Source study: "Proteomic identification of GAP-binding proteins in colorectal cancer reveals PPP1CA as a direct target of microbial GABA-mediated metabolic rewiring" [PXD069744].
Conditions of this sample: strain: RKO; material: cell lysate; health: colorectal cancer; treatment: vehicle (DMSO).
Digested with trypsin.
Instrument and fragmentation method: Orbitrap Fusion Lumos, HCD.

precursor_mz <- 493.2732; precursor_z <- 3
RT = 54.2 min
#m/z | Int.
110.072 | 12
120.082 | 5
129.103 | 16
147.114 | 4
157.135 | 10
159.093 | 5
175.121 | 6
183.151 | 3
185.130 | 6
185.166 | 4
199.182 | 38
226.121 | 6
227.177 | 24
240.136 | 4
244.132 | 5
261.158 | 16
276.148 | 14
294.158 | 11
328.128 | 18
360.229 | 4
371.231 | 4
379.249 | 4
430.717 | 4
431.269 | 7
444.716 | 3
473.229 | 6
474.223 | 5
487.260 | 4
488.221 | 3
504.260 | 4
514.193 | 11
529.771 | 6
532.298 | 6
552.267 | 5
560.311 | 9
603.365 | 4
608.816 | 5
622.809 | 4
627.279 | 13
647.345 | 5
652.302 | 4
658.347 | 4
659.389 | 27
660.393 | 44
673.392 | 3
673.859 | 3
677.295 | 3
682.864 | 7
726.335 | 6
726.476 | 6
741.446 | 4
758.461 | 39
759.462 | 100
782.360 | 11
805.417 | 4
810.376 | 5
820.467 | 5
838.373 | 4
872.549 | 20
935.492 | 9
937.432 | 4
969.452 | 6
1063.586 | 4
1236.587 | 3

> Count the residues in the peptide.
Peptide length = 13 residues.

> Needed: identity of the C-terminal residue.
Lysine, K.

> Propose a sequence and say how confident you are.
* IATEKDFLEAVNK (prob. 99%)

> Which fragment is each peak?
120.082 -> immonium F | 129.103 -> y1-H2O | 147.114 -> y1 | 157.135 -> a2 | 185.130 -> b2 | 244.132 -> y2-NH3 | 261.158 -> y2 | 360.229 -> y3 | 431.269 -> y4 | 532.298 -> y9++ | 560.311 -> y5 | 647.345 -> y11++ | 658.347 -> b6 | 673.392 -> y6 | 673.859 -> y12-H2O++ | 682.864 -> y12++ | 805.417 -> b7 | 820.467 -> y7 | 935.492 -> y8 | 1063.586 -> y9

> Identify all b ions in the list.
b2, b6 and b7.

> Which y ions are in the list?
y1, y2, y3, y4, y5, y6, y7, y8, y9, y11 and y12.